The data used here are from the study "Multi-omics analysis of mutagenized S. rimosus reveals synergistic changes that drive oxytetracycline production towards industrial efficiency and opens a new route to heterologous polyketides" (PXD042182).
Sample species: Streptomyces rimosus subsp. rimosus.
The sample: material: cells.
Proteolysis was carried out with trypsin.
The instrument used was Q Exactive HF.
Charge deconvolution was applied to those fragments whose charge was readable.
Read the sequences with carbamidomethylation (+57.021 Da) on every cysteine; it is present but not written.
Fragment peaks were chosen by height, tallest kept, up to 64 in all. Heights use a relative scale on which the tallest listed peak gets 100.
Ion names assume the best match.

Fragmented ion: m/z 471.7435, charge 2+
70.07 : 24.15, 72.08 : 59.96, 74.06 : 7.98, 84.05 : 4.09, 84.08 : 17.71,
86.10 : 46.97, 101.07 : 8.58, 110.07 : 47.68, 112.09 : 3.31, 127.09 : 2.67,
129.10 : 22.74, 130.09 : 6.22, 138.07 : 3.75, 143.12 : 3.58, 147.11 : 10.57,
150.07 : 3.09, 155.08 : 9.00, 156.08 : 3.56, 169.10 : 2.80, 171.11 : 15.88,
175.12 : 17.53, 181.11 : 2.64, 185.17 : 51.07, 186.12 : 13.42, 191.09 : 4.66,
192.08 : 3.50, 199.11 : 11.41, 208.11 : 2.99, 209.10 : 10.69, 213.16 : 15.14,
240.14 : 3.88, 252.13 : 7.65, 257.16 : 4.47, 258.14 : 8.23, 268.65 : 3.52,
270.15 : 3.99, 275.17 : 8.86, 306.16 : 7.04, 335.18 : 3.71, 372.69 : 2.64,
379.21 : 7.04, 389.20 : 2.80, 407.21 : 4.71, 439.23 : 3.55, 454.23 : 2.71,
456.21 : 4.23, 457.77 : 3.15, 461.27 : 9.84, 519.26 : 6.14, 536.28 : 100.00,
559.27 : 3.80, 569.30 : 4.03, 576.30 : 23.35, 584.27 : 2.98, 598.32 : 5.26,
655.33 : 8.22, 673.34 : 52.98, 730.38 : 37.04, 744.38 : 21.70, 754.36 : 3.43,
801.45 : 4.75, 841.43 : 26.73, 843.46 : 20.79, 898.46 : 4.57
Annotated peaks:
70.07	immonium P
74.06	a(1)
110.07	immonium H
112.09	immonium R-NH3
169.10	PA internal
171.11	a(2)
175.12	y(1)
181.11	AH-CO internal
199.11	b(2)
209.10	AH internal
252.13	b(3)-H2O
268.65	y(4)^2+
270.15	b(3)
306.16	PAH internal
372.69	y(6)^2+
379.21	a(4)
389.20	b(4)-H2O
407.21	b(4)
439.23	y(3)
519.26	y(4)-NH3
536.28	y(4)
655.33	y(5)-H2O
673.34	y(5)
744.38	y(6)
841.43	y(7)
Plausible peptides:
- TPAHPYTR (99%)
Formula: C42H63N13O12
Precursor error: +0.6 ppm
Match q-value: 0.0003
Observed mass: 941.472 Da
Order taken from the database: Y6-T7